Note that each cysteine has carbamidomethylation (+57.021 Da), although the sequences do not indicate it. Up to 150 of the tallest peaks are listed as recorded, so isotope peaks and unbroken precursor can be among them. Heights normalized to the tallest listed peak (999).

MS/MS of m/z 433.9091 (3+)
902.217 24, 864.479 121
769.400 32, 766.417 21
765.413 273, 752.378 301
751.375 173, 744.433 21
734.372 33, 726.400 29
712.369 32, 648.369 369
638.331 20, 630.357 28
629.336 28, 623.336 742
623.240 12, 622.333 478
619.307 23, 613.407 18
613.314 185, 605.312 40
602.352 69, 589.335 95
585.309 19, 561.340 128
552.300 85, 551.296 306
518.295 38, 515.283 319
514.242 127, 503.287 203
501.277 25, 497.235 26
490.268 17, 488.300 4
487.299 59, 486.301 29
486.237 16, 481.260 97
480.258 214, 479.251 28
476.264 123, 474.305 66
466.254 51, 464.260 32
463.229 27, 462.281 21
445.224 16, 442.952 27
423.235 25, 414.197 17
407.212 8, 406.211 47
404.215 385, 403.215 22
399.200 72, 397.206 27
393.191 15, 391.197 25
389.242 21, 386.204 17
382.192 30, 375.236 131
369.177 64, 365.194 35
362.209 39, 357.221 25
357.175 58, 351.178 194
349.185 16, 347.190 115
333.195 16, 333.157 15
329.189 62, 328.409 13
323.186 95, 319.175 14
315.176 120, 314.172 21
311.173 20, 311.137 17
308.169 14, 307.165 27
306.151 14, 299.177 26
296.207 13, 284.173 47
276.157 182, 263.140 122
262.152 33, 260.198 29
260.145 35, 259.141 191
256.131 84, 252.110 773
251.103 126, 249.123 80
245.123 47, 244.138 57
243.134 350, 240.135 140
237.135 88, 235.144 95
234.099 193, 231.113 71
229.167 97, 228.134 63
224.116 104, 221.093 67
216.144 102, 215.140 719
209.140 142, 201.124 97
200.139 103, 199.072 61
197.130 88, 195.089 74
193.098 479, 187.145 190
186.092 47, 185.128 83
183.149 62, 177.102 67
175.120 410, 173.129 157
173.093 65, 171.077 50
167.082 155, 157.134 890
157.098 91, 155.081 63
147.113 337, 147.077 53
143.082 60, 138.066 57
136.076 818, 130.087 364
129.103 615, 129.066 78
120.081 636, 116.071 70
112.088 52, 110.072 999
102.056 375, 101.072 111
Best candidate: AIGGHVYVVGAEK
Estimated confidence: 0.99
Monoisotopic mass: 1298.6983 Da
Matched intensity: 38%
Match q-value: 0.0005
Protein match: ABC3 transporter permease protein domain-containing protein (HMPREF9195_02081, A0AA87NNP9)
Location: 53-65
Observed mass: 1298.705 Da
Order not fixed by the main ion series: A1-I2
Labelled peaks: 110.072: immonium H, 157.134: a2, 136.076: immonium Y, 252.110: int. GGH, 129.103: y1-18, 404.215: y4, 102.056: immonium E, 130.087: y1-17, 147.113: y1, 765.413: y7, 503.287: y5, 351.178: int. GGHV, 276.157: y2, 864.479: y8, 347.190: y3, 185.128: b2, 602.352: y6, 228.134: int. IGG, 329.189: y3-18, 357.175: int. VGAE, 362.209: int. VYV, 365.194: int. IGGH, 299.177: b4, 501.277: y9^2+, 766.417: y7 isotope, 386.204: y4-18

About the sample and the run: Digest: trypsin. Data acquired on Q Exactive.